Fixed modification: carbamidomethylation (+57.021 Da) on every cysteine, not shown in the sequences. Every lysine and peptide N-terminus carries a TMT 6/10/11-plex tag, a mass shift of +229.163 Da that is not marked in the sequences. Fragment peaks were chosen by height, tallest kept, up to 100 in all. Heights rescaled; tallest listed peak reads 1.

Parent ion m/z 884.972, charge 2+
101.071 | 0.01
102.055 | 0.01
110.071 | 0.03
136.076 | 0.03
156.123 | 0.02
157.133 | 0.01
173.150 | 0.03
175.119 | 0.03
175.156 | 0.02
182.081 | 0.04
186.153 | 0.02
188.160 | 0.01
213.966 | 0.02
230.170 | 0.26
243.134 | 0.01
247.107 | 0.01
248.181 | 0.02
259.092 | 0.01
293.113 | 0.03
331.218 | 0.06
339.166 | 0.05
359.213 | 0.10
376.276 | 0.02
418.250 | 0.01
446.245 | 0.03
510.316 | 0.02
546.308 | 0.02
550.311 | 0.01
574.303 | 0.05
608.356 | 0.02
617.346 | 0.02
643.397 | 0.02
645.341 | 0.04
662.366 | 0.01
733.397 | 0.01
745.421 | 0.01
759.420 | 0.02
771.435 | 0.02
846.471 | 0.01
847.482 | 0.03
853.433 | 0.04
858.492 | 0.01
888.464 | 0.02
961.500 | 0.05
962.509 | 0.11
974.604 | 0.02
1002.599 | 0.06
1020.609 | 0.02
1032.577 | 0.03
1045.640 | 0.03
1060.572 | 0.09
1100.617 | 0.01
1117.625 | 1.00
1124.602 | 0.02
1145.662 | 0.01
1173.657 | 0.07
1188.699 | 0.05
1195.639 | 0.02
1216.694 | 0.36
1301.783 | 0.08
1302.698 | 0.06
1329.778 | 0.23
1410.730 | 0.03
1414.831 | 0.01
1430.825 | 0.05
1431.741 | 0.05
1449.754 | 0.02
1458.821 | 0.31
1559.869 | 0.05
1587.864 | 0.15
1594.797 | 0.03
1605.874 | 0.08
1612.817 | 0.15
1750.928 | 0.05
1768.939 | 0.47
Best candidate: ESQAKDVIEEY
Estimated confidence: 0.99
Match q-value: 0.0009; Measured neutral mass: 1767.929 Da; Order not fixed by the main ion series: none
Peak assignments:
m/z 1117.625: b6
m/z 1768.939: p
m/z 1216.694: b7
m/z 1458.821: b9
m/z 230.170: cleaved tag
m/z 1329.778: b8
m/z 1587.864: b10
m/z 359.213: b1
m/z 1301.783: a8
m/z 331.218: a1
m/z 1002.599: b5
m/z 1559.869: a10
m/z 574.303: b3
m/z 1188.699: a7
m/z 1430.825: a9
m/z 645.341: b4
m/z 182.081: y1
m/z 446.245: b2
m/z 136.076: immonium Y
m/z 293.113: y2-H2O
m/z 1410.730: y10
m/z 974.604: a5
m/z 1195.639: y8
m/z 546.308: a3
m/z 643.397: internal AKDV
m/z 1124.602: y7
m/z 617.346: a4
m/z 101.071: immonium Q
m/z 418.250: a2
m/z 243.134: internal IE
m/z 259.092: internal EE
m/z 102.055: immonium E
m/z 550.311: b6-H2O(2+)

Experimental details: Source organism: Homo sapiens. Conditions of this sample: material: esophageal biopsy; multiplexed: Barrett's esophagus, paired adjacent normal and non-Barrett's control biopsies. The proteins had been digested by trypsin. Acquisition instrument: Q Exactive HF-X. These are deconvoluted peaks, so an ion of higher charge, the precursor included, can appear at its 1+ m/z.